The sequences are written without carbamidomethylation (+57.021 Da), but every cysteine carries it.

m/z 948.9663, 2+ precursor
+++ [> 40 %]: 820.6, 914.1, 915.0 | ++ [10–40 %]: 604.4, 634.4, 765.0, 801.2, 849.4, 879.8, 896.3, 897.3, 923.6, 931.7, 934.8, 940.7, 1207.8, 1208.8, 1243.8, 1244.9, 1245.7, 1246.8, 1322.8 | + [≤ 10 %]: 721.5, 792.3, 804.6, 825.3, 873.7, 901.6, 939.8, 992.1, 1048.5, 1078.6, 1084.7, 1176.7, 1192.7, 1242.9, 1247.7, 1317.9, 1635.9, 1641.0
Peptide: TFIDVENQTGASSATISR
Estimated probability: 90%
Other possibilities: none
Calculated mass: 1895.9225 Da | Precursor mass error: -2.3 ppm | Cleavages seen: 8 of 17 | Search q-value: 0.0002
Peak annotations: 1245.7 [b12-H2O], 849.4 [y9], 1246.8 [b12-H2O iso1], 634.4 [y6], 801.2 [b7-H2O], 825.3 [y16 2+], 792.3 [y8], 1192.7 [y12], 939.8 [p-H2O 2+], 1078.6 [y11], 1048.5 [b9], 721.5 [y7], 1635.9 [b16], 1176.7 [b11]

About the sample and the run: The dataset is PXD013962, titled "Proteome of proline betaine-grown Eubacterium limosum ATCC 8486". The sample analysed here came from Eubacterium limosum. The sample: strain: ATCC 8486; material: cells; medium: defined medium with 50 mM proline betaine; treatment: growth substrate proline betaine. Proteolysis: trypsin. Acquisition instrument: Orbitrap Fusion. Fragment masses are of low resolution, good to about 0.5 m/z.